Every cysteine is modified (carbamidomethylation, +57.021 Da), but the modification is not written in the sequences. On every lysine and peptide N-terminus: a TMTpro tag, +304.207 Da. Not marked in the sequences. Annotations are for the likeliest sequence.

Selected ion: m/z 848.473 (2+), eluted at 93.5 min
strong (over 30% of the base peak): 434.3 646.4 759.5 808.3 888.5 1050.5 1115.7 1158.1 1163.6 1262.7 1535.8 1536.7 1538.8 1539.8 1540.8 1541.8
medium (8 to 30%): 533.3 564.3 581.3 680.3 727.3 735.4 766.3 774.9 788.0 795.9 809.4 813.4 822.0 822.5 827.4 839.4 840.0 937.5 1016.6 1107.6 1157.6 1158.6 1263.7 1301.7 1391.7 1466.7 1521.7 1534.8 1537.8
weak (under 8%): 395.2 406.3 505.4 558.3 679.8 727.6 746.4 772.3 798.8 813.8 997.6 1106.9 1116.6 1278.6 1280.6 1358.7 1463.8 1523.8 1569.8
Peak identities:
y3 +GYR: 395.2
y4 +W: 581.3
y5 +V: 680.3
y6 +Q: 808.3
y7 +E: 937.5
y8 +L: 1050.5
y9 +L: 1163.6
y10 +V: 1262.7
b1 +E: 434.3
b2 +V: 533.3
b3 +L: 646.4
b4 +L: 759.5
b5 +E: 888.5
b6 +Q: 1016.6
b7 +V: 1115.7
b8 +W: 1301.7
b9 +G: 1358.7
b10 +Y: 1521.7
y4-NH3: 564.3
a1: 406.3
a2: 505.4
p-H2O^2: 839.4
y6 isotope: 809.4
b7 isotope: 1116.6
y10 isotope: 1263.7
Candidate: EVLLEQVWGYR (0.99)
Calculated monoisotopic mass: 1694.9316 Da | Matched intensity: 41% | Cleavages seen: 10 of 10 | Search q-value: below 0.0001 | Neutral mass: 1694.931 Da

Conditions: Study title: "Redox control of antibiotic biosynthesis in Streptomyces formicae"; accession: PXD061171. Sample from Streptomyces formicae. Experimental condition: material: whole-cell biomass; medium: SFM agar; time: 5 days growth. The peptides come from proteins digested with trypsin. Acquisition: CID on Orbitrap Eclipse. Fragment m/z values are accurate only to about 0.5.